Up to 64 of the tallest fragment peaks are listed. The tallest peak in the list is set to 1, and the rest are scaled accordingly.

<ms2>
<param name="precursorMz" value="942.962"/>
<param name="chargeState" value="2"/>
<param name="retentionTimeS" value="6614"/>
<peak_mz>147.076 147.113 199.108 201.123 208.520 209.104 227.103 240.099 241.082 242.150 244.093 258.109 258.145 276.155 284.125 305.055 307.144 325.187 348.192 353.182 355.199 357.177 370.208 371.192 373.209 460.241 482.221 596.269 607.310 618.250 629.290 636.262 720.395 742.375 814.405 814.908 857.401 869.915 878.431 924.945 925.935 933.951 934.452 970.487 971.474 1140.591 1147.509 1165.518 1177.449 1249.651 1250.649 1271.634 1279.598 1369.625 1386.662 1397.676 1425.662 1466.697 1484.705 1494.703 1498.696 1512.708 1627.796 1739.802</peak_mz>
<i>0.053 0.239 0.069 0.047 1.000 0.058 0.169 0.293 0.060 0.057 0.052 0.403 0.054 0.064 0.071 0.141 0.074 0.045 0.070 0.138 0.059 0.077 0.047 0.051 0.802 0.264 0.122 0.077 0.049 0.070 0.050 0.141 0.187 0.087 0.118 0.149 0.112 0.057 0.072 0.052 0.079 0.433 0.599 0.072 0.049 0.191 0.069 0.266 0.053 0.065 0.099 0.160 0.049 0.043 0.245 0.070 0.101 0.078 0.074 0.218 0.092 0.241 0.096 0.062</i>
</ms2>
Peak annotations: {"147.113": "y1", "276.155": "y2", "373.209": "y3", "460.241": "y4", "607.310": "y5", "720.395": "y6", "857.401": "y7", "970.487": "y8", "1140.591": "y10", "1271.634": "y11", "1386.662": "y12", "1627.796": "y14", "814.405": "y14²⁺", "878.431": "y15²⁺", "258.109": "b2", "371.192": "b3", "1165.518": "b10", "1425.662": "b12", "1512.708": "b13", "258.145": "y2-H2O", "355.199": "y3-H2O", "1369.625": "y12-NH3", "869.915": "y15-NH3²⁺", "240.099": "b2-H2O", "241.082": "b2-NH3", "353.182": "b3-H2O", "482.221": "b4-NH3", "596.269": "b5-H2O", "1147.509": "b10-H2O", "1494.703": "b13-H2O", "1397.676": "a12", "1484.705": "a13", "933.951": "parent-H2O²⁺", "199.108": "int PE-CO", "227.103": "int PE", "242.150": "int QL", "244.093": "int QD", "348.192": "int LFS", "357.177": "int LQD", "370.208": "int QLQ", "814.908": "y14²⁺ isotope", "934.452": "parent-H2O²⁺ isotope"}
Top hit: EQLQDMGLIDLFSPEK, carrying a sodium ion in place of a proton (+21.982 Da) at an undetermined site
Est. probability: 0.90
From protein: Antithrombin-III (Serpinc1, P32261)
Residues: 366-381
Organism: Mus musculus

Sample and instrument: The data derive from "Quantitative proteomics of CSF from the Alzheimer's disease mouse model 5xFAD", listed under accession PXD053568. The sample analysed here came from Mus musculus. The study tests how amyloid pathology in the 5xFAD Alzheimer's disease mouse model changes the cerebrospinal fluid proteome, using an improved CSF collection method. CSF from 7-month-old 5xFAD mice and wild-type littermates (n = 5 each) was analysed by label-free LC-MS/MS with both data-dependent and data-independent acquisition. Recorded for this sample: material: cerebrospinal fluid. The enzyme used for digestion was trypsin. Setup: Q Exactive HF, HCD.